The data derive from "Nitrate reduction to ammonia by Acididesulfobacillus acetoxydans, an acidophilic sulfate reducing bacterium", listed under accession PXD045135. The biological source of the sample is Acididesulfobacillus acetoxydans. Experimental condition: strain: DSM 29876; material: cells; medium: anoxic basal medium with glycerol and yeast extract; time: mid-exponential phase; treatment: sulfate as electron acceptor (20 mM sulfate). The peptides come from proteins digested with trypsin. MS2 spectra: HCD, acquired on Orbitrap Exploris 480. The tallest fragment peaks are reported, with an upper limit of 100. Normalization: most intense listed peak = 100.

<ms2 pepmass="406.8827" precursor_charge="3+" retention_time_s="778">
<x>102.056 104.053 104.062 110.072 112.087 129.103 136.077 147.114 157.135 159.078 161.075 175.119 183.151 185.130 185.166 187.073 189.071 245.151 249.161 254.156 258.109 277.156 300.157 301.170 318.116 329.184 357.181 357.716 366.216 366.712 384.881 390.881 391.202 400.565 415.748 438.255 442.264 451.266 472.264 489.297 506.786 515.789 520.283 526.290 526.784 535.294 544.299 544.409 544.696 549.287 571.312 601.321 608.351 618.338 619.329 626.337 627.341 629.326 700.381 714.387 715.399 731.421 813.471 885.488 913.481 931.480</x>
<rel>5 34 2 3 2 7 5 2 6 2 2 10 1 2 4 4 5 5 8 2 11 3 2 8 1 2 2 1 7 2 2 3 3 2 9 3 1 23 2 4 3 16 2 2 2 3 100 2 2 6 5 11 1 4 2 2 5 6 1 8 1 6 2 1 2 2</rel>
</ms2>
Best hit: MGEAVLESARR, near certain
Molecular formula: C49H87N17O17S; Calculated monoisotopic mass: 1217.6187 Da; Precursor error: +6.2 ppm; Share of listed intensity explained: 71%; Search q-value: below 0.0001; Source protein: UPF0210 protein DEACI_1811 (DEACI_1811, A0A8S0W2Z5); Residues: 168-178; Species: Acididesulfobacillus acetoxydans; Stretches of unproven order: S8-R10
Peaks accounted for:
- y1, 175.119
- y4, 489.297
- y4²⁺, 245.151
- y5, 618.338
- y6, 731.421
- y6²⁺, 366.216
- y7²⁺, 415.748
- y8²⁺, 451.266
- y9²⁺, 515.789
- y10²⁺, 544.299
- b2, 189.071
- b3, 318.116
- y4-NH3, 472.264
- y5-NH3, 601.321
- y6-NH3, 714.387
- y7-NH3, 813.471
- y8-H2O²⁺, 442.264
- y9-H2O²⁺, 506.786
- y10-H2O²⁺, 535.294
- a2, 161.075
- SA internal, 159.078
- GE internal, 187.073
- GEA internal, 258.109
- EAV internal, 300.157
- GEAV internal, 357.181
- Imm-E, 102.056
- Imm-M, 104.053
- Imm-R-NH3, 112.087